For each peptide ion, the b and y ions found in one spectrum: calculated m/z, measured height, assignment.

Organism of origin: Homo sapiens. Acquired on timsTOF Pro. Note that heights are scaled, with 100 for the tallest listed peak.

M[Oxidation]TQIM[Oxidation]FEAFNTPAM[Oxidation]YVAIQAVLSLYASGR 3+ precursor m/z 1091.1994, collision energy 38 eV
<pre>
1164.637/95 y11
1036.579/61 y10
965.541/59 y9
866.473/65 y8
753.389/79 y7
666.357/86 y6
582.822/100 y11(2+)
390.210/86 y4
</pre>

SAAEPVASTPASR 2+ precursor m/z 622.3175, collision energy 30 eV
<pre>
1014.521/18 y10
885.479/100 y9
788.426/28 y8
689.358/27 y7
626.314/31 b7
618.321/63 y6
555.277/52 b6
531.289/12 y5
456.209/66 b5
430.241/11 y4
359.156/44 b4
230.114/60 b3
</pre>

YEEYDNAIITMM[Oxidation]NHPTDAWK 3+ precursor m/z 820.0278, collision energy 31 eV
<pre>
1246.534/6 y10
1115.494/55 y9
1111.494/25 b9
1083.485/100 y18(2+)
1027.927/72 b17(2+)
1018.964/57 y17(2+)
937.432/51 y16(2+)
885.326/38 b7
879.919/88 y15(2+)
822.897/94 y14(2+)
787.379/50 y13(2+)
730.837/39 y12(2+)
717.357/34 y6
674.295/36 y11(2+)
585.219/50 b4
558.251/42 y9(2+)
519.256/20 y4
422.156/31 b3
333.192/51 y2
293.113/47 b2
</pre>

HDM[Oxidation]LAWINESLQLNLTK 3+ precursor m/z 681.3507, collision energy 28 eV
<pre>
1159.632/42 y10
1045.589/32 y9
997.456/22 b8
916.546/100 y8
883.413/46 b7
829.514/84 y7
770.329/56 b6
716.430/35 y6
607.269/79 b10(2+)
588.372/37 y5
584.250/25 b5
580.320/40 y10(2+)
563.753/29 b9(2+)
513.213/55 b4
499.232/41 b8(2+)
475.287/69 y4
458.777/60 y8(2+)
442.210/72 b7(2+)
415.261/75 y7(2+)
400.129/65 b3
385.668/53 b6(2+)
358.719/63 y6(2+)
248.160/55 y2
</pre>

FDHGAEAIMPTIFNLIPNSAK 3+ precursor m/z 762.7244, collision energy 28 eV
<pre>
1116.641/61 y10
1035.012/45 b19(2+)
1003.557/60 y9
991.496/61 b18(2+)
972.424/14 b9
856.489/23 y8
841.384/54 b8
829.406/77 b15(2+)
772.864/48 b14(2+)
742.446/37 y7
728.300/68 b7
715.842/46 b13(2+)
657.874/100 y12(2+)
657.263/58 b6
642.308/40 b12(2+)
629.362/46 y6
528.220/42 b5
516.278/100 y5
502.282/54 y9(2+)
486.716/71 b9(2+)
457.183/52 b4
</pre>

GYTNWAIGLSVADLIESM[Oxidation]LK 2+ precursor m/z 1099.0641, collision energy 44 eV
<pre>
1575.866/19 y15
1574.821/18 b15
1504.829/41 y14
1461.737/10 b14
1391.745/46 y13
1348.653/26 b13
1334.724/26 y12
1233.626/11 b12
1221.640/70 y11
1162.589/24 b11
1134.608/22 y10
1063.521/31 b10
1035.539/98 y9
976.489/22 b9
964.502/38 y8
863.405/55 b8
849.475/24 y7
806.383/93 b7
736.391/63 y6
693.299/100 b6
623.307/79 y5
622.262/47 b5
494.264/45 y4
436.183/83 b4
407.232/31 y3
322.140/45 b3
260.197/42 y2
</pre>